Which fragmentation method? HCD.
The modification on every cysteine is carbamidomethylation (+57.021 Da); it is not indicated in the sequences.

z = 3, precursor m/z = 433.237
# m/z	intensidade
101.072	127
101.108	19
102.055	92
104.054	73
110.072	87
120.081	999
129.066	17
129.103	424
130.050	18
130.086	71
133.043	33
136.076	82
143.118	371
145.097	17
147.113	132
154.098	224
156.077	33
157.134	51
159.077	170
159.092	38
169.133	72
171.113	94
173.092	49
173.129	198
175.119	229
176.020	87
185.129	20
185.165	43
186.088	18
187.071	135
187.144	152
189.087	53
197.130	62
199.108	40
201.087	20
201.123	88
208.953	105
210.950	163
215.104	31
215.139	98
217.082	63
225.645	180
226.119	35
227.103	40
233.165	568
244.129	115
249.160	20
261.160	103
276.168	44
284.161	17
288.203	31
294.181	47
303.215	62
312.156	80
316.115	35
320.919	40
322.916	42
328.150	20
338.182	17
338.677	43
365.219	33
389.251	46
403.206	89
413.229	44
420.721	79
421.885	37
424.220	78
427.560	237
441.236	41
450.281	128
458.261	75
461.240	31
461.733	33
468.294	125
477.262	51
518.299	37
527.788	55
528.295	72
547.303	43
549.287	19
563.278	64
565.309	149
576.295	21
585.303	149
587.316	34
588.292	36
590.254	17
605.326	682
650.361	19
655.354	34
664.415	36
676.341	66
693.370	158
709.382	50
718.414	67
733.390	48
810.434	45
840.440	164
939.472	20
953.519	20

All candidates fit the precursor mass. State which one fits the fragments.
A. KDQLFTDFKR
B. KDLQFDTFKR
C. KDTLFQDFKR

Answer: C, KDTLFQDFKR. A count of matched b and y ions gives 9 for A, 8 for B and 17 for C.

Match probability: 0.99
Annotation:
101.072 → immonium Q
101.108 → a1
120.081 → immonium F
173.092 → b3++
175.119 → y1
187.144 → int(TL-CO)
189.087 → int(DT-CO)
197.130 → int(TL-H2O)
215.139 → int(TL)
217.082 → int(DT)
225.645 → y3++
226.119 → b2-H2O
227.103 → b2-NH3
233.165 → int(LF-CO)
244.129 → b2
261.160 → int(LF)
303.215 → y2
328.150 → b3-NH3
338.182 → y5-H2O++
338.677 → y5-NH3++
420.721 → y6++
427.560 → precursor-NH3+++
441.236 → b4-NH3
450.281 → y3
458.261 → b4
477.262 → y7++
527.788 → y8++
547.303 → y4-H2O
565.309 → y4
576.295 → y9-H2O++
585.303 → y9++
587.316 → b5-H2O
605.326 → b5
676.341 → y5-NH3
693.370 → y5
733.390 → b6
840.440 → y6
953.519 → y7